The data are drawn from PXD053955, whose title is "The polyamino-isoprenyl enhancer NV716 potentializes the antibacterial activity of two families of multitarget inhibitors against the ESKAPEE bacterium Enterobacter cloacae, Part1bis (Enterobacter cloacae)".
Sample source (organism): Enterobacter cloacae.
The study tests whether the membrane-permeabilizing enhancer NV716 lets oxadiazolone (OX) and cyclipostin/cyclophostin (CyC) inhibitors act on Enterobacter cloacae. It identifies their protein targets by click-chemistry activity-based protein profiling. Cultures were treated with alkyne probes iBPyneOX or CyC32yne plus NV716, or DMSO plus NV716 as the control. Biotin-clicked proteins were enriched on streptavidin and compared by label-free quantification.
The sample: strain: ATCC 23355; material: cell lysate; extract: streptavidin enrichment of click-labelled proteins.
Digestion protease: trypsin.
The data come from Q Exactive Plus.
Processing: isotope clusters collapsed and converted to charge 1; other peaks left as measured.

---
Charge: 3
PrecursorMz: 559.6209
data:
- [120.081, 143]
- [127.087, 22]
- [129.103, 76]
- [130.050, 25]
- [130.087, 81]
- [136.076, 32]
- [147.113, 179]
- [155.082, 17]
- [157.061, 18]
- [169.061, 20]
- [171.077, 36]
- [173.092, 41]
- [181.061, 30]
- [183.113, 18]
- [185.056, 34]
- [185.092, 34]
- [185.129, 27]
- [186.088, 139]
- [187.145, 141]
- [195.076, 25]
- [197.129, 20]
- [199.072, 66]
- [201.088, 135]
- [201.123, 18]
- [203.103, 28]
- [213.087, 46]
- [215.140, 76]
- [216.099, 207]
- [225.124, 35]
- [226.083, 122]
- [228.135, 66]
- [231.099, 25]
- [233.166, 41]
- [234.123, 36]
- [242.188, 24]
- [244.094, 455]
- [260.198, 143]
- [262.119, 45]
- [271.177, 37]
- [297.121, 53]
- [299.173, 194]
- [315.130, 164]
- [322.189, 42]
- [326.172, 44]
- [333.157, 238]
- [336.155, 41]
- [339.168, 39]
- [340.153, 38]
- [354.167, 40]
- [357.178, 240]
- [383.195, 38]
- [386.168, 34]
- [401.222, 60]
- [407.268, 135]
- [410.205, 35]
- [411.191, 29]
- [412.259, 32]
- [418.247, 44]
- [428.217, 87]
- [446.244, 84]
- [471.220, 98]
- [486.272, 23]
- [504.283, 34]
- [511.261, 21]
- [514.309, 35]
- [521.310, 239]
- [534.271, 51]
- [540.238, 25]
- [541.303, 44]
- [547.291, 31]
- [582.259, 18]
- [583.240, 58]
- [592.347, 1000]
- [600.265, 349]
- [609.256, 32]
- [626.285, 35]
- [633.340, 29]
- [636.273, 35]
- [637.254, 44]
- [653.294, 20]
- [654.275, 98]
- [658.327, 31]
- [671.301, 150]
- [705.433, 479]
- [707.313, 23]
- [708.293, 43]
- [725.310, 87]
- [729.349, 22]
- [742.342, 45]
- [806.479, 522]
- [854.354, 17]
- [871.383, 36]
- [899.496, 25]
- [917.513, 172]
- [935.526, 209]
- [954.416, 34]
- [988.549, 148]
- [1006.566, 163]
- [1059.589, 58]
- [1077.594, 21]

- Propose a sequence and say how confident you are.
  NELNEAAETLANFLK
ID confidence: 0.99
Not ruled out: nothing close

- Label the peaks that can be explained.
  F immonium 120.08, y1-H2O 129.10, y1-NH3 130.09, y1 147.11, internal-EA-CO 173.09, internal-LA 185.13, internal-AN 186.09, internal-TL-CO 187.15, internal-TL-H2O 197.13, internal-EA 201.09, internal-ET-CO 203.10, internal-ET-H2O 213.09, internal-TL 215.14, a2 216.10, b2-H2O 226.08, internal-LN 228.14, internal-ET 231.10, internal-NF-CO 234.12, y2-H2O 242.19, b2 244.09, y2 260.20, internal-NF 262.12, internal-NEA-H2O 297.12, internal-LAN 299.17, internal-NEA 315.13, internal-ANF 333.16, b3-H2O 339.17, b3-NH3 340.15, b3 357.18, internal-NEAA 386.17, y3 407.27, internal-LNEA 428.22, internal-LANF 446.24, b4 471.22, y4-NH3 504.28, y4 521.31, b5-H2O 582.26, b5-NH3 583.24, y5 592.35, b5 600.27, b6-H2O 653.29, b6-NH3 654.28, b6 671.30, y6 705.43, b7-NH3 725.31, b7 742.34, y7 806.48, b8-NH3 854.35, b8 871.38, y8-H2O 917.51, y8 935.53, b9-H2O 954.42, y9-H2O 988.55, y9 1006.57, y10-H2O 1059.59, y10 1077.59

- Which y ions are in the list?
  y1, y2, y3, y4, y5, y6, y7, y8, y9 and y10.